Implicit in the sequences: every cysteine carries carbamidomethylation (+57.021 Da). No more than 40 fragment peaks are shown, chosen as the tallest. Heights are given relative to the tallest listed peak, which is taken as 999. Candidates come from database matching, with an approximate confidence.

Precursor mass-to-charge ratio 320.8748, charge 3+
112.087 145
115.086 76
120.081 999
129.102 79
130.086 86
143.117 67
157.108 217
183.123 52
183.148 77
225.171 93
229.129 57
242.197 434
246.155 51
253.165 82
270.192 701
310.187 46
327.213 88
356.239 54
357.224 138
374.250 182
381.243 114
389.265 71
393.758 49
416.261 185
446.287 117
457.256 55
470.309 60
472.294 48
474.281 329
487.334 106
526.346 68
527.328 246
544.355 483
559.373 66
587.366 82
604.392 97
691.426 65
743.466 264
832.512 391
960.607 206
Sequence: RLFGIRAK
Posterior probability: 0.99
Modified residues: none; Mass error: -0.3 ppm; Share of listed intensity explained: 76%; Bond coverage: 5 of 7; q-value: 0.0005
Peak assignments: 112.087 is immonium R-17, 120.081 is immonium F, 129.102 is y1-18, 130.086 is y1-17, 229.129 is b4-17(2+), 242.197 is a2, 253.165 is b2-17, 270.192 is b2, 327.213 is int GIR, 356.239 is y3-18, 357.224 is y3-17, 374.250 is y3, 389.265 is a3, 446.287 is a4, 457.256 is b4-17, 470.309 is y4-17, 474.281 is b4, 487.334 is y4, 527.328 is y5-17, 544.355 is y5, 559.373 is a5, 587.366 is b5, 691.426 is y6, 743.466 is b6, 960.607 is p

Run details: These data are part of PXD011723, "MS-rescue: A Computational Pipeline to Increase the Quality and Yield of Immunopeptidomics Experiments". Sample from Homo sapiens. These are peptides measured without any protease digest. Instrument: Orbitrap Fusion Lumos.